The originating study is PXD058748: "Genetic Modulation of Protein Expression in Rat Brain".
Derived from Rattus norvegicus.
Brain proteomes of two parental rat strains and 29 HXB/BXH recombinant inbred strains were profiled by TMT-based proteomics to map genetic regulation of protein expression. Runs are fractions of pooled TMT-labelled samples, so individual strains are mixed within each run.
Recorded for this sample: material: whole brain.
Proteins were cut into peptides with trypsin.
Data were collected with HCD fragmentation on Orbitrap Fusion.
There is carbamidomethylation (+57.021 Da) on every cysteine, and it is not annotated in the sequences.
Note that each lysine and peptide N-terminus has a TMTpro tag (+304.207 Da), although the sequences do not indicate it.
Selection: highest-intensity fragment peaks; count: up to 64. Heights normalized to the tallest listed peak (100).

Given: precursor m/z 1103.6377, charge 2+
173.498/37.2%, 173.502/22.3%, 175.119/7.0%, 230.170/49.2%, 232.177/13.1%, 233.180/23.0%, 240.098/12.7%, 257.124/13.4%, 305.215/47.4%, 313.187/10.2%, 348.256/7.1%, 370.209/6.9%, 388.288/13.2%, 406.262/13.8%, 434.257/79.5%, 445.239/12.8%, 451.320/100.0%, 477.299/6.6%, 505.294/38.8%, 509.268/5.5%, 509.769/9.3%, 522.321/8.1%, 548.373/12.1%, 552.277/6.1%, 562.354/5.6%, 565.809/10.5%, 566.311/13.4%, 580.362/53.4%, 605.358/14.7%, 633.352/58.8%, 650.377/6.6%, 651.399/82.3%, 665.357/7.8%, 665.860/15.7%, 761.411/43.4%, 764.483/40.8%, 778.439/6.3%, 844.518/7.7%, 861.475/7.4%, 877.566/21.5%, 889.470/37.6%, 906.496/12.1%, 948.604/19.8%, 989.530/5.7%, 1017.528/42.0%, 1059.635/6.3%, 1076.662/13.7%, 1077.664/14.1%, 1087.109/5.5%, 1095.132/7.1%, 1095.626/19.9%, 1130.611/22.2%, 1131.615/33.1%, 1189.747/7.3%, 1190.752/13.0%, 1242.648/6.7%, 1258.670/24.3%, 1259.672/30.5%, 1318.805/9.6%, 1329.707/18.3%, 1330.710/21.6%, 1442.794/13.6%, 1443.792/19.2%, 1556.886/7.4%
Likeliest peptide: EAQQQQLQALIAEK, probability 99%
Error: -0.3 ppm; Matched intensity: 70%; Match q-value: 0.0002; Residues whose order the peaks leave open: none
Matched peaks:
257.124 internal QQ
305.215 tag ion
313.187 internal LQA
370.209 internal QQL
406.262 a1
434.257 b1
451.320 y1
477.299 a2
505.294 b2
562.354 y2-H2O
580.362 y2
605.358 a3
633.352 b3
651.399 y3
761.411 b4
764.483 y4
861.475 a5
877.566 y5
889.470 b5
948.604 y6
989.530 a6
1017.528 b6
1059.635 y7-NH3
1076.662 y7
1077.664 y7 isotope
1095.132 prec-NH3^2
1130.611 b7
1189.747 y8
1258.670 b8
1259.672 b8 isotope
1329.707 b9
1330.710 b9 isotope
1442.794 b10
1443.792 b10 isotope
1556.886 y11-NH3